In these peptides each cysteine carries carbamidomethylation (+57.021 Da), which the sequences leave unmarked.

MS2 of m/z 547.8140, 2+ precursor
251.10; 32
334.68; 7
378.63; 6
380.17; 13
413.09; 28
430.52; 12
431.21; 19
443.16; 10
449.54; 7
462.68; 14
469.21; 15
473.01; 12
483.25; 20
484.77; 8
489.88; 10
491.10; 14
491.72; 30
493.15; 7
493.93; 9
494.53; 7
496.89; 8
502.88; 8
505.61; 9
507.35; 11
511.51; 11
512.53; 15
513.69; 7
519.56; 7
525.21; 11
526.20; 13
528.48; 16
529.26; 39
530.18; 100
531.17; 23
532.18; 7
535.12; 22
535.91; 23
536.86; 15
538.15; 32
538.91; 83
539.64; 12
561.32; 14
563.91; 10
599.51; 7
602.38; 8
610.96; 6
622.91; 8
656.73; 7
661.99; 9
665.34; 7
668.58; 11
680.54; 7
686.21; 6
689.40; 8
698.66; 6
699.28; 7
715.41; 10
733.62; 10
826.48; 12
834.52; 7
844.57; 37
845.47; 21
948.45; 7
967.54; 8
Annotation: parent-H2O 2+ = 538.91; y7 = 844.57; b2 = 251.10; y8 2+ = 491.72; y7 13C = 845.47; b3 = 380.17; y7-H2O = 826.48; y6 = 715.41; y5 = 602.38; b7 = 834.52; b4 = 493.15; b8 = 948.45
First choice: LHELEVLNK (confidence 0.99)
Molecular formula: C49H83N13O15
Monoisotopic mass: 1093.6132 Da
Precursor mass error: +0.3 ppm
Intensity explained: 27%
Backbone bonds with an ion: 6 of 8
Measured neutral mass: 1093.613 Da

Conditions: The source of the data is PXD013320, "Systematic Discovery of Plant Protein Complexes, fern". Material from Ceratopteris richardii was analysed. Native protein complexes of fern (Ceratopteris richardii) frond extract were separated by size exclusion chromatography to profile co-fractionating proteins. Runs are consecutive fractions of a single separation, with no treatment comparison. Sample details: run type: fraction series; material: frond extract; extract: native extract, size exclusion chromatography. Enzyme: trypsin. Analysis was carried out on Orbitrap Fusion. The fragment scans are low resolution (about ±0.5 m/z).